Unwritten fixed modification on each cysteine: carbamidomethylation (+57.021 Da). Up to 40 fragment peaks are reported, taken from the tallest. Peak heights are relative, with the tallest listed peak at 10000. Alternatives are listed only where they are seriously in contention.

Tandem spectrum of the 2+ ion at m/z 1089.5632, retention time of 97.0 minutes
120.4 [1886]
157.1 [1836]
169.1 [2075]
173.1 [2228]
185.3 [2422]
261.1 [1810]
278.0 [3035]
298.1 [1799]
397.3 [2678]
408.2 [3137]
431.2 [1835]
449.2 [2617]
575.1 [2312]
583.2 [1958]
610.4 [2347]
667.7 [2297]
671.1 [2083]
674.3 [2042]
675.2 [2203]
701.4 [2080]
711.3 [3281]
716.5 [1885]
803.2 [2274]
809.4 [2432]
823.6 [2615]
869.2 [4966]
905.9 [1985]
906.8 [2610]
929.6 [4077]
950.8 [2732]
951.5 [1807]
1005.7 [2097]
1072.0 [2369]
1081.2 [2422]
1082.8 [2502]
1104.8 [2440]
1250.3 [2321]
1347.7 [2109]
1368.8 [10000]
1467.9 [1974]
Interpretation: NYAFNTVPEHVVGLMFALR [90%]
Modified residues: none; Error: +1.2 ppm; Intensity explained: 27%; Bonds covered: 5 of 18; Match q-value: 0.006; Measured neutral mass: 2177.112 Da; Stretches of unproven order: N1-Y2, A3-N5, P8-H10, V11-R19
Fragment matches: 1005.7: y9 | 1368.8: y12 | 1467.9: y13 | 951.5: y17(2+) | 278.0: b2 | 610.4: b5 | 711.3: b6 | 157.1: y1-H2O | 261.1: b2-NH3

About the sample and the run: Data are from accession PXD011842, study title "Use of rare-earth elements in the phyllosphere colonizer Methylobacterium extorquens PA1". Species of origin: Methylorubrum extorquens PA1. The sample: strain: PA1; material: bacterial cells. The protease used was trypsin. Acquired on Orbitrap Fusion with HCD. Fragment tolerance: 0.5 m/z.